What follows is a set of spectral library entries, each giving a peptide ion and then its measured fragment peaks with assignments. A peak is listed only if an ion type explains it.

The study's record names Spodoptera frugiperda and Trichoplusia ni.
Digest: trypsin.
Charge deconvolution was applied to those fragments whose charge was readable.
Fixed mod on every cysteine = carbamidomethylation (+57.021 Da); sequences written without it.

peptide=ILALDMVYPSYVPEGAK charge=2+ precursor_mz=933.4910
136.08 24 Y immonium
199.18 148 a2
227.18 229 b2
284.12 40 PEG internal
298.21 178 b3
300.16 112 ALD internal
330.14 30 YPS-H2O internal
348.15 45 YPS internal
360.16 49 LDM internal
413.24 55 LALD internal
431.20 36 ALDM internal
447.22 54 VYPS internal
501.27 999 y5
544.28 60 PSYVP internal
600.33 37 y6
947.49 673 y9
1110.56 420 y10
1209.61 68 y11
1455.67 45 y13
Certainty: 0.99

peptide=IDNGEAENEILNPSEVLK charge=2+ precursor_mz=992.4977
260.20 114 y2
301.12 74 NGE internal
314.13 113 PSE internal
359.27 92 y3
488.31 85 y4
575.34 95 y5
672.40 999 y6
786.44 442 y7
899.52 524 y8
1012.62 236 y9
1141.64 286 y10
1255.68 421 y11
1366.72 88 y12-H2O
1384.74 146 y12
1455.79 104 y13
Certainty: 0.99